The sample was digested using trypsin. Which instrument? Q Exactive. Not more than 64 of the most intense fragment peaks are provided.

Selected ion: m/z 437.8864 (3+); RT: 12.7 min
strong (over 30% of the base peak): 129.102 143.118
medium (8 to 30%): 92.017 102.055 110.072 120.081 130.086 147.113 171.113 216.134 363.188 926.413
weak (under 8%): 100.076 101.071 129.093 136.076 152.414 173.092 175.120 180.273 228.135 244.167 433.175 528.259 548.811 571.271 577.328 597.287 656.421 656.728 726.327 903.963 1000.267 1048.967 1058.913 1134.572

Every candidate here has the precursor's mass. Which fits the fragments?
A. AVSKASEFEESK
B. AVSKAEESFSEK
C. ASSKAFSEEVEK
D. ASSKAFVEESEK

Option B, AVSKAEESFSEK. Matched b and y ions: 5 for A, 7 for B, 1 for C and 2 for D.

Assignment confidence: 0.99
Matched peaks: 147.11 -> y1, 363.19 -> y3, 597.29 -> y5, 726.33 -> y6, 926.41 -> y8, 571.27 -> y10++, 171.11 -> b2, 129.10 -> y1-H2O, 130.09 -> y1-NH3, 173.09 -> y3-H2O++, 143.12 -> a2, 102.06 -> immonium E, 120.08 -> immonium F